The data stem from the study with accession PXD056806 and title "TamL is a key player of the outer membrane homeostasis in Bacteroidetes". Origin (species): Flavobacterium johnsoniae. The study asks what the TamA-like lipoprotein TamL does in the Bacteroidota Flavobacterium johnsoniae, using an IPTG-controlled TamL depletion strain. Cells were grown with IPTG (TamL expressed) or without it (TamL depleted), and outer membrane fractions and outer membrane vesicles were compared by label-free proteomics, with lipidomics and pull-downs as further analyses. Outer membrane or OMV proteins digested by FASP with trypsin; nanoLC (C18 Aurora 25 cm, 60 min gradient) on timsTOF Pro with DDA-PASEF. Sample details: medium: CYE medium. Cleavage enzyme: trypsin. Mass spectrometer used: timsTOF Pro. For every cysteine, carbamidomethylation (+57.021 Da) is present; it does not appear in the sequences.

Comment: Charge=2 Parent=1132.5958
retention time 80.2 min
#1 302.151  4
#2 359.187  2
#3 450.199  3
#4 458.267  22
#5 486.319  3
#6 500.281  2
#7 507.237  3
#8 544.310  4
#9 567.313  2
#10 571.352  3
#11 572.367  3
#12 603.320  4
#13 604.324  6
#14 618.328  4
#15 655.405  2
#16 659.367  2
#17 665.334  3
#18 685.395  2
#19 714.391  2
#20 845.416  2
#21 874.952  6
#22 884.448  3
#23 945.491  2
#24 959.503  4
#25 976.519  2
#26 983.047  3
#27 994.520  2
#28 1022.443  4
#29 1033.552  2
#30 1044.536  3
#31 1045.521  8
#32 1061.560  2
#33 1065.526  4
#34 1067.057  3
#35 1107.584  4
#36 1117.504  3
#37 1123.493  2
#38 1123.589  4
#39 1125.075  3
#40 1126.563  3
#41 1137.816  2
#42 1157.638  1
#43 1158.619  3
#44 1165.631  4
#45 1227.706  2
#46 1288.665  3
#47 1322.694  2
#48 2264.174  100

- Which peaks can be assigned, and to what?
  precursor (2264.174) | y4 (458.267) | y15²⁺ (874.952) | b6 (603.320) | b3 (302.151) | precursor-H2O²⁺ (1123.589) | y9 (1044.536) | y11 (1288.665) | y5 (571.352) | y19²⁺ (1067.057) | b9 (976.519) | b8-H2O (845.416) | y6 (685.395) | y10 (1157.638)

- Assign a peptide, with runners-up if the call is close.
  #1 MLGLTSPYLMITEENIPSVR: 90%

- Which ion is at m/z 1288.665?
  m/z 1288.665 = y11; the last 11 residues (MITEENIPSVR), charge 1+.

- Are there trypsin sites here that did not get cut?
  It has none.

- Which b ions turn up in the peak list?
  b3, b6 and b9.